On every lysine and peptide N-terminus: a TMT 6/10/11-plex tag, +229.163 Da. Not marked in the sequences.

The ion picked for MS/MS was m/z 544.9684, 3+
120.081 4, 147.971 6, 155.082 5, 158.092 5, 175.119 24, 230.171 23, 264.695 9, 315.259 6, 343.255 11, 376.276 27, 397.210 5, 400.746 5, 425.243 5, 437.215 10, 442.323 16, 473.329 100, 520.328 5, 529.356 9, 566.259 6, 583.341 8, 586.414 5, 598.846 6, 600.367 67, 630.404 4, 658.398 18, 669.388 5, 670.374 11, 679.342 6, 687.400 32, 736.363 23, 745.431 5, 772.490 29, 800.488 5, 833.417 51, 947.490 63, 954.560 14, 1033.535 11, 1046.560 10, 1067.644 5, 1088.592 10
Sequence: RVDSIPGLEFDR
Posterior probability: 0.99
Modifications: only the fixed ones | Molecular formula: C69[13C]4H118N19[15N]O22 | Mass error: -0.0 ppm | Bonds covered: 8 of 11 | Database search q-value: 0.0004 | Protein: Aminopeptidase B (RNPEP, A0A8C0LWF7) | Organism: Canis lupus | Observed mass: 1631.883 Da | Order not shown by the fragments: R1-D3, F10-D11
Labelled peaks: [(120.081, "Imm-F"), (155.082, "internal-PG"), (158.092, "y1-NH3"), (175.119, "y1"), (230.171, "cleaved tag"), (397.210, "internal-PGLE"), (400.746, "b5²⁺"), (437.215, "y3"), (566.259, "y4"), (583.341, "b3-NH3"), (598.846, "b9²⁺"), (600.367, "b3"), (669.388, "b4-H2O"), (670.374, "b4-NH3"), (679.342, "y5"), (687.400, "b4"), (736.363, "y6"), (772.490, "a5"), (800.488, "b5"), (833.417, "y7"), (954.560, "b7"), (1033.535, "y9"), (1067.644, "b8")]

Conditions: The sample analysed here came from Canis lupus familiaris. Experimental condition: strain: MDCK-II. Digested with trypsin. Which instrument? Orbitrap Fusion Lumos.